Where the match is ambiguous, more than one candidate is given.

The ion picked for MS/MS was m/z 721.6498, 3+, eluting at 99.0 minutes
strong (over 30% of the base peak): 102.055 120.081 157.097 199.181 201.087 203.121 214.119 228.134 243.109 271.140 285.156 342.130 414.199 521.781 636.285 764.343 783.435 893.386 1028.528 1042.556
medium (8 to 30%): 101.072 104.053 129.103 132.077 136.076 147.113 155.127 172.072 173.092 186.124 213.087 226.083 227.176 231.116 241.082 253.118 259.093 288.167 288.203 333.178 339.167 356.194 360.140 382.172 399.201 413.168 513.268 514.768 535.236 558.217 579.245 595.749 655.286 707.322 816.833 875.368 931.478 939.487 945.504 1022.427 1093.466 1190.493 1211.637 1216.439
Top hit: [+43.0058]-GLAEVQQDGEAEEGATSDGEK (high)
PTMs: carbamylation on the N-terminus | Molecular formula: C85H135N25O41 | Monoisotopic mass: 2161.9247 Da | Cleavages seen: 13 of 20 | Source protein: A-kinase anchor protein 12 (AKAP12, Q02952) | Organism: Homo sapiens | Residues whose order the peaks leave open: G1-L2, Q6-E10, S17-D18, G19-E20
Annotation: 101.07: imm(Q) | 102.06: imm(E) | 129.10: y1-H2O | 147.11: y1 | 186.12: a2 | 214.12: b2 | 285.16: b3 | 333.18: y3 | 356.19: VQQ internal | 414.20: b4 | 513.27: b5 | 535.24: y5 | 636.29: y6 | 707.32: y7 | 764.34: y8 | 816.83: y16-H2O^2+ | 875.37: y17^2+ | 893.39: y9 | 1022.43: y10 | 1093.47: y11

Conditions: Source species: Homo sapiens. Recorded for this sample: material: cells; strain: 143B.TK- and its rho0 derivative (mixed); method: SILAC labelling, Q Exactive; silac mix: rho0 cells versus parental 143B.TK- cells. Proteins were subjected to digestion with trypsin. The method of fragmentation was HCD.